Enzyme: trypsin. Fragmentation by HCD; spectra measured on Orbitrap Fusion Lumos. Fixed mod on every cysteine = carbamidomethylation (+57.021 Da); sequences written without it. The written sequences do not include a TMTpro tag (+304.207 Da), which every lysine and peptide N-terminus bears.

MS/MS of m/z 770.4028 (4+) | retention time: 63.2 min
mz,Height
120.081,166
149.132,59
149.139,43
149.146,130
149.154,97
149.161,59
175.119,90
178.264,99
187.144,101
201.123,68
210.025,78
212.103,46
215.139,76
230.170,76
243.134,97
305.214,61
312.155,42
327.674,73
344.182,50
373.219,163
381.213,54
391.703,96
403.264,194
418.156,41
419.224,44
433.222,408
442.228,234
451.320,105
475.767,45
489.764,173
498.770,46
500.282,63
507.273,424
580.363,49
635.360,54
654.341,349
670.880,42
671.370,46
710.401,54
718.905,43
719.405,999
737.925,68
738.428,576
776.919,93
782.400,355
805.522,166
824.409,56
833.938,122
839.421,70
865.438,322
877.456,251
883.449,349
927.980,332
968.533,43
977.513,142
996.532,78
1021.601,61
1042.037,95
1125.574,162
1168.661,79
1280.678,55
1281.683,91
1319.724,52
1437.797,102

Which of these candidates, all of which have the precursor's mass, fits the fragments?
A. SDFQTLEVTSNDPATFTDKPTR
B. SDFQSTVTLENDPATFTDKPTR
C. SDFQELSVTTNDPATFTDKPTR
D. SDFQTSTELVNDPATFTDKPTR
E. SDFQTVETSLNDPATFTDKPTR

Option A. Tally of matched b and y ions: 22 for A, 15 for B, 15 for C, 16 for D and 16 for E.

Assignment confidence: near certain, 99%
Peak identities: Imm-F = 120.08 | y1 = 175.12 | int TL-CO = 187.14 | int VT = 201.12 | int TL = 215.14 | int LE = 243.13 | intact tag = 305.21 | int TLE = 344.18 | y3 = 373.22 | y4²⁺ = 403.26 | int TSND = 418.16 | b2 = 507.27 | y8²⁺ = 635.36 | b3 = 654.34 | y9²⁺ = 670.88 | y10-H2O²⁺ = 710.40 | y10²⁺ = 719.41 | y11²⁺ = 776.92 | b4 = 782.40 | y4 = 805.52 | y12²⁺ = 833.94 | b5-H2O = 865.44 | y13²⁺ = 877.46 | b5 = 883.45 | y14²⁺ = 927.98 | a6 = 968.53 | y15²⁺ = 977.51 | b6 = 996.53 | y6 = 1021.60 | y16²⁺ = 1042.04 | b7 = 1125.57 | y7 = 1168.66 | y10 = 1437.80